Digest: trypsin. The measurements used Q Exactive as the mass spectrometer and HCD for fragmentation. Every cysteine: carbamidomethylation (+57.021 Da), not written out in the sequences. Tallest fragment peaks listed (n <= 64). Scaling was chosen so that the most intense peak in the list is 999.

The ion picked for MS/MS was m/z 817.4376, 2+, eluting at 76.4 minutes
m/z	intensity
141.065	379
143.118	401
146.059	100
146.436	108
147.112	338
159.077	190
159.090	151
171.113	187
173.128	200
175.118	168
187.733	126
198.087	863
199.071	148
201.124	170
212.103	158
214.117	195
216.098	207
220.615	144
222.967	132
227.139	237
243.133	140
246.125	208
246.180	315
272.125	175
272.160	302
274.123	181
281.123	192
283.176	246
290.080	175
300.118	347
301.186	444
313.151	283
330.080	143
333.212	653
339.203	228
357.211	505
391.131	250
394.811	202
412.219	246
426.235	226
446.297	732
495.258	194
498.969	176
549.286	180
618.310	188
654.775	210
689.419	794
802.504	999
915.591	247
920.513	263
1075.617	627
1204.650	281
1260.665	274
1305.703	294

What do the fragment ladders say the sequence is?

Precursor record: m/z 817.4376 | charge 2+ | neutral mass 1632.861 Da.

y series, read from the C-terminus, starting from water plus a proton (19.018):
y1 147.112: +128.094 = K
y2 246.180: +99.068 = V
y3 333.212: +87.032 = S
y4 446.297: +113.085 = L/I
y ion 689.419: +243.122 = a gap that fits D + K, or R + S (order open)
y ion 802.504: +113.085 = L/I
y ion 915.591: +113.087 = L/I
y ion 1075.617: +160.026 = C(+57.02)
y ion 1204.650: +129.033 = E
y ion 1305.703: +101.053 = T
Last y ion to MH+: 328.16 = an unread stretch

Series: b; read from: N-terminus; start: a proton (1.007):
b2 159.077: +158.070 = a gap that fits A + S, or G + T (order open)
b3 216.098: +57.021 = G

b 216.098 plus y 1305.703 differs from the neutral mass plus two protons by 113.07 = L/I

So far the sequence reads {158.070}GLTECLL{243.122}LSVK, with masses in place of the unread parts. Any L could be I.

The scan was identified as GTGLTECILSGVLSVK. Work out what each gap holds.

Gap 158.070 -> GT (158.069)
Gap 243.122 -> SGV (243.122)
Peptide mass: 1632.876 Da (calculated).

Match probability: 0.90
Fragment matches:
141.065 → b2-H2O
143.118 → GL-CO internal
147.112 → y1
159.077 → b2
171.113 → GL internal
173.128 → LS-CO internal
198.087 → b3-H2O
201.124 → LS internal
216.098 → b3
246.125 → CI-CO internal
246.180 → y2
272.160 → TGL internal
274.123 → CI internal
290.080 → EC internal
333.212 → y3
357.211 → LSGV internal
391.131 → TEC internal
412.219 → b5-H2O
446.297 → y4
689.419 → y7
802.504 → y8
915.591 → y9
1075.617 → y10
1204.650 → y11
1305.703 → y12